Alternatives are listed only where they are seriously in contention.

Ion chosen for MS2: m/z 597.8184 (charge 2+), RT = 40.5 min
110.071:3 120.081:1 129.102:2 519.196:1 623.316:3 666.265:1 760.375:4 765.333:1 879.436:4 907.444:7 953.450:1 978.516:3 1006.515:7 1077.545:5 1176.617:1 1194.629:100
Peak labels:
prec: 1194.63
b7: 907.44
b8: 1006.52
b9: 1077.55
b6: 760.38
Imm-H: 110.07
b5: 623.32
a8: 978.52
Imm-F: 120.08
y8: 953.45
internal DEHH: 519.20
Rank 1: KIDEHHFVAV
Confidence: 0.99
Elemental formula: C55H83N15O15
Calculated mass: 1193.6193 Da
Matched intensity: 93%
Bond coverage: 6 of 9
From protein: L-aminoadipate-semialdehyde dehydrogenase-phosphopantetheinyl transferase (AASDHPPT, Q9NRN7)
Residues: 234-243
Neutral mass: 1193.622 Da
Order not shown by the fragments: K1-I2, D3-H5

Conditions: Sample organism: Homo sapiens. The sample: run type: fraction series; strain: SK-N-MC expressing HLA-A*02:01; material: cells; health: Ewing sarcoma; treatment: untreated; extract: HLA class I peptides (bb7.2 immunoprecipitation); fraction: 8. The spectra come from peptides that were not subjected to protease digestion. The instrument in this experiment was Orbitrap Fusion.